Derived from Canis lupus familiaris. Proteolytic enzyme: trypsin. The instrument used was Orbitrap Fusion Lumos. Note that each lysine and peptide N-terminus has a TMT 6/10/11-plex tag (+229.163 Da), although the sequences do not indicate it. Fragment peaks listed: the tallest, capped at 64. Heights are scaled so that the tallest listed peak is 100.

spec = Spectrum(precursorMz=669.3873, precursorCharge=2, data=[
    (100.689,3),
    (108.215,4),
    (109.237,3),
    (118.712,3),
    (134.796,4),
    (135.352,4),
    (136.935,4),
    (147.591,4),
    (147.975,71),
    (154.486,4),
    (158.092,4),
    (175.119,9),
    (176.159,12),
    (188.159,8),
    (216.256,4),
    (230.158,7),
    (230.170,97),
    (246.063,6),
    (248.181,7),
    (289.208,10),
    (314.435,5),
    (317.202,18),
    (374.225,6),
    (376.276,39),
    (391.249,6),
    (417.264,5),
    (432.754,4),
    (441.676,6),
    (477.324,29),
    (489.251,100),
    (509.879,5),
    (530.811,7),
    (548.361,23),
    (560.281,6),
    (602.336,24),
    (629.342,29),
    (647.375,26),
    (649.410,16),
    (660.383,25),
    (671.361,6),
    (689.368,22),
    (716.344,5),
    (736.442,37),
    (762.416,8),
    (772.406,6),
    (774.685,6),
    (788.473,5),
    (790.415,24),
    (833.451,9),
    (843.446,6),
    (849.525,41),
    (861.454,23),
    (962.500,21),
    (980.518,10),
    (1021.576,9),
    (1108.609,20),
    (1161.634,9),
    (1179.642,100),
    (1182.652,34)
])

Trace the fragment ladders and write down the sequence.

Precursor: m/z 669.3873; charge: 2+; neutral mass: 1336.760 Da.

Beginning at water plus a proton (19.018), read the y ions from the C-terminus:
y1 376.276: +357.258 = K(+229.16)
y2 477.324: +101.048 = T
y3 548.361: +71.037 = A
y4 649.410: +101.049 = T
y5 736.442: +87.032 = S
y6 849.525: +113.083 = L/I
y8 1021.576: +172.051 = a gap (could be D + G, in either order)
Delta mass, final y ion to intact peptide (MH+): 316.19 = S with the terminal +229.16

b ions in order from the N-terminus, measured from a proton (1.007):
b1 317.202: +316.195 = S with the terminal +229.16
b2 374.225: +57.023 = G
b3 489.251: +115.026 = D
b4 602.336: +113.085 = L/I
b5 689.368: +87.032 = S
b6 790.415: +101.047 = T
b7 861.454: +71.039 = A
b8 962.500: +101.046 = T
From the last b ion to the whole peptide (MH+ - H2O): 357.26 = K(+229.16)

The matched sequence, SGDLSTATK, has a theoretical mass of 1336.760 Da. Note that the steps do not separate L from I.

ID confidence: very strong
Annotated peaks: intact tag (230.170); a(1) (289.208); b(1) (317.202); b(2) (374.225); y(1) (376.276); y(2) (477.324); b(3) (489.251); y(3) (548.361); b(4) (602.336); y(4) (649.410); precursor-H2O(2+) (660.383); b(5)-H2O (671.361); b(5) (689.368); y(5) (736.442); a(6) (762.416); b(6)-H2O (772.406); b(6) (790.415); b(7)-H2O (843.446); y(6) (849.525); b(7) (861.454); b(8) (962.500); y(8) (1021.576)